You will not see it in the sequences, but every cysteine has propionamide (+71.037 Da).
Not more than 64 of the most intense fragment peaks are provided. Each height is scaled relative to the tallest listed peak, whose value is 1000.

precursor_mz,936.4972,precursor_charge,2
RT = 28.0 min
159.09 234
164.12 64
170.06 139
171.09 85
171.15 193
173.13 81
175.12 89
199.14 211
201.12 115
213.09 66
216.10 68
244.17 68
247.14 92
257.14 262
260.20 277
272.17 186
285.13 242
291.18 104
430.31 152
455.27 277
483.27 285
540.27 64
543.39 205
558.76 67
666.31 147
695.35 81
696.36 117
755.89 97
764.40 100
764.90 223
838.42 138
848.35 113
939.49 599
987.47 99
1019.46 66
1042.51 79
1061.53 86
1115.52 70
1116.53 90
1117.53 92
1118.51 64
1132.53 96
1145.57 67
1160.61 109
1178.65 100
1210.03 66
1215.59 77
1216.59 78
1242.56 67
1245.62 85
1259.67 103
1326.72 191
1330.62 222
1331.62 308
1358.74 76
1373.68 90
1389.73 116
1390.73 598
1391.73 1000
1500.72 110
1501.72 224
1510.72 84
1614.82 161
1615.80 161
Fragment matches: 483.27 (b4+); 455.27 (a4+); 260.20 (y2+); 199.14 (b2+); 543.39 (y5+); 171.15 (a2+); 430.31 (y4+); 1389.73 (y12+); 1160.61 (y10-NH3+); 1117.53 (b9+ 2nd isotope); 1116.53 (b9+ isotope); 695.35 (b6+); 1115.52 (b9+)
Sequence: VVFHPDYQEVDIGLIK
Chance of being right: 90%
Other possibilities: none
Mods: none
Matched intensity: 21%
Bonds covered: 7 of 15
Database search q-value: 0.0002
Neutral mass: 1870.980 Da

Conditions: The protease used was trypsin. Mass spectrometer: Orbitrap Exploris 240. Fragmentation method: HCD.